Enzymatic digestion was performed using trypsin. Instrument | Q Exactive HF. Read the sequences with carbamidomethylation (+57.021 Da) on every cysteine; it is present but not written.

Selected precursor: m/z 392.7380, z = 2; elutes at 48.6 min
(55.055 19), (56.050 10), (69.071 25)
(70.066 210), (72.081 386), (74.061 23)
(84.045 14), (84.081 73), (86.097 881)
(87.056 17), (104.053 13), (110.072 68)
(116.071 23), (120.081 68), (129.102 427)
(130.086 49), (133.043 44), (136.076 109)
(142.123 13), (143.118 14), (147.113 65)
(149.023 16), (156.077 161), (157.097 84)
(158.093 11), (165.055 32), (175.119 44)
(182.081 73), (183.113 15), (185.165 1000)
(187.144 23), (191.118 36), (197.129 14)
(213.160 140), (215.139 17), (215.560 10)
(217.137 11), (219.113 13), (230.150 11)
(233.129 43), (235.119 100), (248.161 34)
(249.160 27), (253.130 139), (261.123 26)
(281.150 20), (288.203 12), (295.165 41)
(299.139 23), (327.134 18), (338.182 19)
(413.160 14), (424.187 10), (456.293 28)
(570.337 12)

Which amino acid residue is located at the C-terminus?
It is arginine (R).

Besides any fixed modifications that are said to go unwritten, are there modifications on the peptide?
Negative.

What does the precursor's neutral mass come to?
Evaluating 2 × (m/z − 1.00728) gives 783.461 Da.

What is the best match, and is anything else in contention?
- ITNPIAR, 90%

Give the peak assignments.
{"L/I immonium": 86.10, "P immonium": 70.07, "y1": 175.12, "y4": 456.29, "T immonium": 74.06, "a2": 187.14, "b2": 215.14, "N immonium": 87.06, "b2-H2O": 197.13, "y5": 570.34, "y1-NH3": 158.09}